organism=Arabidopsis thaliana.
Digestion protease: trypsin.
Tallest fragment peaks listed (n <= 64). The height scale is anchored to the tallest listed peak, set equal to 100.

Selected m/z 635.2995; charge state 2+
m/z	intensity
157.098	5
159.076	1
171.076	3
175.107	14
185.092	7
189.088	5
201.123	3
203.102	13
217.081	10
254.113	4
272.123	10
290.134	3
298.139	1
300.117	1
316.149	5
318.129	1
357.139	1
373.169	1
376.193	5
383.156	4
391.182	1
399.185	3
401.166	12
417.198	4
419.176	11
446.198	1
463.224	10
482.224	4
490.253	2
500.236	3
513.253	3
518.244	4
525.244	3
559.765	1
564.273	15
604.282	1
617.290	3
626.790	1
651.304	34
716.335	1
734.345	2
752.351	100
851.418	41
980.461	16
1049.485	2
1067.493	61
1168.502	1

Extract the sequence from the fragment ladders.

The uncharged mass of the precursor at m/z 635.2995 (2+) is 1268.584 Da.

Start at 19.018 (water plus a proton) and follow the y series from the C-terminus:
y 376.193: +357.175 = a gap, left open
y 463.224: +87.031 = S
y 564.273: +101.049 = T
y 651.304: +87.031 = S
y 752.351: +101.047 = T
y 851.418: +99.067 = V
y 980.461: +129.043 = E
y 1067.493: +87.032 = S
Step from the last y ion to MH+: 202.10 = maybe T + T

With a proton (1.007) as the starting point, the b ladder from the N-terminus reads:
b2 203.102: +202.095 = a gap that could be A + M, or C + V, or T + T
b3 290.134: +87.032 = S
b4 419.176: +129.042 = E
b5 518.244: +99.068 = V

That gives [gap 202.095]SEVTSTS[gap 357.175]; these steps do not settle the rest.

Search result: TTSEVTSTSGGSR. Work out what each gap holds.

- TT: calculated 202.095, observed 202.095
- GGSR: calculated 357.176, observed 357.175
Whole peptide: calculated 1268.584 Da, measured 1268.584.

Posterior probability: 99%
Annotated peaks: 376.193 = y4, 463.224 = y5 +S, 564.273 = y6 +T, 651.304 = y7 +S, 752.351 = y8 +T, 851.418 = y9 +V, 980.461 = y10 +E, 1067.493 = y11 +S, 203.102 = b2 +TT, 290.134 = b3 +S, 419.176 = b4 +E, 518.244 = b5 +V, 446.198 = y5-NH3, 734.345 = y8-H2O, 482.224 = y10-NH3 2+, 1049.485 = y11-H2O, 525.244 = y11-H2O 2+, 185.092 = b2-H2O, 272.123 = b3-H2O, 401.166 = b4-H2O, 500.236 = b5-H2O, 175.107 = a2, 391.182 = a4, 626.790 = prec-NH3 2+, 171.076 = internal TS-H2O, 189.088 = internal TS, 201.123 = internal VT, 217.081 = internal SE, 298.139 = internal SEV-H2O, 300.117 = internal TSE-H2O, 316.149 = internal SEV, 318.129 = internal TSE, 417.198 = internal TSEV